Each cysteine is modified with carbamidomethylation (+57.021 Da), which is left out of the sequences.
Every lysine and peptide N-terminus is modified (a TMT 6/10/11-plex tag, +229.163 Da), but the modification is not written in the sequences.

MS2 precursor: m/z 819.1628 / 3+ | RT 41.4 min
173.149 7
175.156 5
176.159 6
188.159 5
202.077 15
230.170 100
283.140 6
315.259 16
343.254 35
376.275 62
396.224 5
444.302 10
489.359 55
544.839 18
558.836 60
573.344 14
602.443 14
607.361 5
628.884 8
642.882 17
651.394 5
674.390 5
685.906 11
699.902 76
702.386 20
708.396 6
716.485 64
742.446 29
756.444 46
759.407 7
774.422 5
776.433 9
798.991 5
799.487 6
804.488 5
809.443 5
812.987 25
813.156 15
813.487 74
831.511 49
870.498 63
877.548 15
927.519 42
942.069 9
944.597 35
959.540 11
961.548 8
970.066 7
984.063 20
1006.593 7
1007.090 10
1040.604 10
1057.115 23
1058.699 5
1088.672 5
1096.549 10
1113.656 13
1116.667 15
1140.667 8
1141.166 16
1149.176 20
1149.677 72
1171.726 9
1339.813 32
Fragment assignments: 230.170 [whole tag], 699.902 [b9^2], 813.487 [prec-NH3^3], 716.485 [y4], 870.498 [b12^2], 376.275 [y1], 558.836 [b6^2], 489.359 [y2], 831.511 [y5], 756.444 [b10^2], 927.519 [b13^2], 944.597 [y6], 343.254 [b1], 1339.813 [y10], 812.987 [b11^2], 1057.115 [y15^2], 984.063 [b14^2], 702.386 [b4], 642.882 [b8^2], 315.259 [a1], 813.156 [prec-H2O^3], 1116.667 [b6], 877.548 [y12^2], 573.344 [b3], 602.443 [y3], 1040.604 [b15^2], 444.302 [b2], 1007.090 [y14^2 isotope], 1171.726 [y8], 942.069 [y13^2], 759.407 [b5], 1006.593 [y14^2], 283.140 [PAN internal], 396.224 [PANI internal], 674.390 [a4], 607.361 [b7^2], 1088.672 [a6]
Peptide candidates:
#1 LTEEGKPANIIDNILK: 99%
Modifications: only the fixed ones
Formula: C102[13C]12H194N23[15N]3O32
Precursor error: -0.0 ppm
Intensity explained: 77%
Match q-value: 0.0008
Measured neutral mass: 2454.467 Da
Order not shown by the fragments: none

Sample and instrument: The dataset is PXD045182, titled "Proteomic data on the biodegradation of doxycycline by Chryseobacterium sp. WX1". The sample is from Chryseobacterium sp. P567. The sample: strain: WX1; material: cells; time: 24 h; medium: doxycycline degradation medium. Proteins were subjected to digestion with trypsin. Instrument used: Orbitrap Exploris 480. Fragmentation used: HCD.